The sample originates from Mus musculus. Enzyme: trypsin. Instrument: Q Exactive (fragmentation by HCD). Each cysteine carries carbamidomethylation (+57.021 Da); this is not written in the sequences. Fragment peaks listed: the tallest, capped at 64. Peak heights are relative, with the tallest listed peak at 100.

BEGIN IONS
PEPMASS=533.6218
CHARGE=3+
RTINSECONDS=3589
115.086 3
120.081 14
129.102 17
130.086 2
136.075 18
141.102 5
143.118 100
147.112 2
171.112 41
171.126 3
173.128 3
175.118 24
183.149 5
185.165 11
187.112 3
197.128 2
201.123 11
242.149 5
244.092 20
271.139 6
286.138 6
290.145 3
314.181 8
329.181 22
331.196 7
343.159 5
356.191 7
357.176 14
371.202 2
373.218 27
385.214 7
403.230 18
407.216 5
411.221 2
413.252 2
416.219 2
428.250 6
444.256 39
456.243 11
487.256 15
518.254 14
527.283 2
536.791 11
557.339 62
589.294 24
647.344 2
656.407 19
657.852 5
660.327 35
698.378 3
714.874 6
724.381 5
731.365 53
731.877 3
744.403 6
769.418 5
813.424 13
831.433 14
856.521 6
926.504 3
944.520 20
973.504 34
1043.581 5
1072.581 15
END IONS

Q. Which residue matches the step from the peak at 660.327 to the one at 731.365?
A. The peaks are 71.038 apart, matching alanine (A) with residue mass 71.037.

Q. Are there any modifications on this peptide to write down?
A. Yes. To report: a diglycine remnant of ubiquitin on K8.

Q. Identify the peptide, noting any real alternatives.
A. AVAGDIVK[GG]AAADLDR [99%]

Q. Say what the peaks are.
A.
mz,ion
143.118,a2
731.365,y7
171.112,b2
660.327,y6
973.504,y8
589.294,y5
175.118,y1
244.092,int(AGD)
403.230,y3
487.256,y8(2+)
1072.581,y9
518.254,y4
357.176,int(AGDI)
536.791,y9(2+)
314.181,int(K[GG]A)
385.214,y3-H2O
714.874,y13(2+)
286.138,int(GDI)
343.159,int(VAGD)
242.149,b3
290.145,y2
527.283,b6
413.252,int(VK[GG]A)

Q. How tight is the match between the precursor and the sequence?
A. We calculate m/z 533.6214, so the error is +0.7 ppm.

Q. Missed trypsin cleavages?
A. None present.

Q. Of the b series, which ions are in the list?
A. b2, b3 and b6.

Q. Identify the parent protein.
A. RPA-related protein RADX (Radx, Q8C779), residues 808 to 822.